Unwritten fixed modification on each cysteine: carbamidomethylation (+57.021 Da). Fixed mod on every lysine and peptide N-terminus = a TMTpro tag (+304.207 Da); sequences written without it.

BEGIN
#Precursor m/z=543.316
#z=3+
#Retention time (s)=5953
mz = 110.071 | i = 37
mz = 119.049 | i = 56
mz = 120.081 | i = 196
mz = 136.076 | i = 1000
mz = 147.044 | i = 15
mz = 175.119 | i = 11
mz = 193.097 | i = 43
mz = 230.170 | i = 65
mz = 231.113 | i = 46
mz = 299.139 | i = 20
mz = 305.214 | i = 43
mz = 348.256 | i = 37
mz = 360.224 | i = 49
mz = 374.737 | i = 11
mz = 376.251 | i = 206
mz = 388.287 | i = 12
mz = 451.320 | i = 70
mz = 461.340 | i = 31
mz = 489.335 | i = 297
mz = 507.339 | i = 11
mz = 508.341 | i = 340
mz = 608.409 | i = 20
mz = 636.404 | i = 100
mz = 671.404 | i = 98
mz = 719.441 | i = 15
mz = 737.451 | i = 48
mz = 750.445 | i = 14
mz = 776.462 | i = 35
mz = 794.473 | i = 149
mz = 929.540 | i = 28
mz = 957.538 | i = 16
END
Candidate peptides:
#1 AIFTGYYGK 0.99
Chemical formula: C66[13C]14H120N12[15N]4O19; Calculated mass: 1626.9267 Da; Backbone bonds with an ion: 8 of 8; Taxon: Homo sapiens; Neutral mass: 1626.926 Da; Order not fixed by the main ion series: none
Identified fragments:
451.320  y1
508.341  y2
671.404  y3
376.251  b1
489.335  b2
636.404  b3
737.451  b4
794.473  b5
957.538  b6
719.441  b4-H2O
776.462  b5-H2O
348.256  a1
461.340  a2
608.409  a3
929.540  a6
120.081  imm. F
136.076  imm. Y
305.214  tag ion

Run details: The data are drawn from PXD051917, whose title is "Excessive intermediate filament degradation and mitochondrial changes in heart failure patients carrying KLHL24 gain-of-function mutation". In terms of species, the sample is from Homo sapiens. Protein digestion was performed with trypsin. Note that the data were acquired on Orbitrap Exploris 480 with HCD fragmentation.